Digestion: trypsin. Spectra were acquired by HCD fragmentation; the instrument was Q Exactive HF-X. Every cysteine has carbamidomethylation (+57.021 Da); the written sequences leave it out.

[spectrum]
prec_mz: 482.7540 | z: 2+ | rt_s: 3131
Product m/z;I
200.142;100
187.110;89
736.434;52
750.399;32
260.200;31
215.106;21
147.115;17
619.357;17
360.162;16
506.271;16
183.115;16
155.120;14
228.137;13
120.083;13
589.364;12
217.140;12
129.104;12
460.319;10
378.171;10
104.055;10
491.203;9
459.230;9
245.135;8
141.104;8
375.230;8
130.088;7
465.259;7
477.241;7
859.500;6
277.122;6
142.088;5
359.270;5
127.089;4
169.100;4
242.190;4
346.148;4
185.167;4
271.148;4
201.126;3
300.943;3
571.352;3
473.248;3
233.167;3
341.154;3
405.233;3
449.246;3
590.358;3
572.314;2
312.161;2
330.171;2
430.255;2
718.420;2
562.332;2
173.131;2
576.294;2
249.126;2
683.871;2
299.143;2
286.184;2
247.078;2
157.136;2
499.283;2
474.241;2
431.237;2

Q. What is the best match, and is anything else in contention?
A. DVMIMDLK
ID confidence: secure
Alternative assignments: -

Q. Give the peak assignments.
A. a2 at 187.11; y6 at 750.40; y2 at 260.20; b2 at 215.11; y1 at 147.12; y5 at 619.36; int. IMD at 360.16; y4 at 506.27; y1-H2O at 129.10; Imm-M at 104.06; int. MIMD at 491.20; b4 at 459.23; y3 at 375.23; y1-NH3 at 130.09; y2-H2O at 242.19; b3 at 346.15; int. IMDL at 473.25; parent-NH3²⁺ at 474.24; a4 at 431.24
Probably co-isolated: NIFETVIK [z=2] - b2 at 228.14; y3 at 359.27; y4 at 460.32; y5 at 589.36; y6 at 736.43